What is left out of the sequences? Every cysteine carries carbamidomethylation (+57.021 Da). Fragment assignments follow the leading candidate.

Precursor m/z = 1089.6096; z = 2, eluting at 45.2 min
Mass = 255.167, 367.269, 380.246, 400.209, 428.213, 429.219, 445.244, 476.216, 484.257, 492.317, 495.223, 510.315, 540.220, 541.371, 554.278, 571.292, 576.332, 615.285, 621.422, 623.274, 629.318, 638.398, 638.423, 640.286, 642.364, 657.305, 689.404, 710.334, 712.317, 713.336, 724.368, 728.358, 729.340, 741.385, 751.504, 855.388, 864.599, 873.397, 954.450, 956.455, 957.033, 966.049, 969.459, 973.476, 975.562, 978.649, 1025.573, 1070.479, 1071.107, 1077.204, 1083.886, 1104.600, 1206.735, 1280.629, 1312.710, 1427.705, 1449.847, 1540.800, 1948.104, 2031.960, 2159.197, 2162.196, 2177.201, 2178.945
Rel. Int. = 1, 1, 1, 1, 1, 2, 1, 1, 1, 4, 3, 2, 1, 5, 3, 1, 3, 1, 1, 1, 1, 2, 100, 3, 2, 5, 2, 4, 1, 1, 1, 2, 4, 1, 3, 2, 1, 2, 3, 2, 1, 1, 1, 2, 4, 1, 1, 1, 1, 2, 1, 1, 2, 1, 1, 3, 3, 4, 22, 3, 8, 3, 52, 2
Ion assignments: 428.213 is b4, 492.317 is internal PPALI, 541.371 is y5, 638.423 is y6, 640.286 is b6-H2O, 712.317 is b7-NH3, 729.340 is b7, 751.504 is y7, 855.388 is b9-H2O, 864.599 is y8, 873.397 is b9, 954.450 is b10-H2O, 966.049 is y19-H2O++, 978.649 is y9, 1025.573 is y20++, 1070.479 is b11-NH3, 1206.735 is y11, 1427.705 is b14, 1449.847 is y14, 1540.800 is b15
Candidate: QTPTTQ[Deamidated]AGSVDLNLIPPALIK
P(correct): 70%
Lower-ranked matches: Q[Deamidated]TPTTQAGSVDLNLIPPALIK - 10%; QTPTTQAGSVDLNLIPPALIK picked at isotope +1 - 10%
Taxon: Caulobacter vibrioides

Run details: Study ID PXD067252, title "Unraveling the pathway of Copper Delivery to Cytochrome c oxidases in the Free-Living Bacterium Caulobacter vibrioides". The material is from Caulobacter vibrioides NA1000. Experimental condition: strain: NA1000; material: whole cells. The peptides come from proteins digested with trypsin. The measurements were made on timsTOF Pro.